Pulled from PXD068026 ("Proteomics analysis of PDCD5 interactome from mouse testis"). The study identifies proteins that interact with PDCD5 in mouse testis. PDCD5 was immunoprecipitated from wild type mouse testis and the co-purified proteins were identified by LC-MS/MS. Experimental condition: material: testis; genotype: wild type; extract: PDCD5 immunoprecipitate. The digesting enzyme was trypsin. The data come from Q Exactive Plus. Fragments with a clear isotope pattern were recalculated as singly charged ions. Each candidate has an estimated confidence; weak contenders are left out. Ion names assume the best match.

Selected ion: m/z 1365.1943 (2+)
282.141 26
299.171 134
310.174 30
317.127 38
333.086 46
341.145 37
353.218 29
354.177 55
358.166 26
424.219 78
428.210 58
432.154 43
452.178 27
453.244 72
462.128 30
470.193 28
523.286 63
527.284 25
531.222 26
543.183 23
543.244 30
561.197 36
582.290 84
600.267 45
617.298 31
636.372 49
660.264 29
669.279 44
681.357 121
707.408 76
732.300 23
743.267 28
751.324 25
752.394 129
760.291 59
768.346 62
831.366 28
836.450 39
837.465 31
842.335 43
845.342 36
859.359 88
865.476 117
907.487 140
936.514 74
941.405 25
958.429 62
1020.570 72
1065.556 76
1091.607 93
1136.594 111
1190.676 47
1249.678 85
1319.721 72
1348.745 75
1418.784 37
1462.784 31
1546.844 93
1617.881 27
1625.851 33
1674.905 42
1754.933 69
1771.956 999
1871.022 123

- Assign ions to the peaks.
  282.141	b3-NH3
299.171	b3
310.174	y2
317.127	internal GC[Carbamidomethyl]V
333.086	internal DGC[Carbamidomethyl]
353.218	internal VVPG
354.177	internal PGAGA
424.219	y3
428.210	b4
432.154	internal DGC[Carbamidomethyl]V
453.244	internal PGAGAV
462.128	internal EDGC[Carbamidomethyl]
523.286	y4
543.244	b5
600.267	b6
636.372	y5
707.408	y6
732.300	a7
743.267	b7-NH3
760.291	b7
831.366	a8
836.450	y7
842.335	b8-NH3
859.359	b8
907.487	y8
941.405	b9-NH3
958.429	b9
1020.570	y9
1065.556	y21^2
1091.607	y10
1190.676	y11
1319.721	y12
1418.784	y13
1546.844	y15
1617.881	y16
1674.905	y17
1754.933	y18-NH3
1771.956	y18
1871.022	y19

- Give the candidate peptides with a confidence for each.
  NAIEDGC[Carbamidomethyl]VVPGAGAVEVAIAEALVNYK [0.99]

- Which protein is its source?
  T-complex protein 1 subunit zeta-2 (Cct6b, Q61390), residues 400 to 426.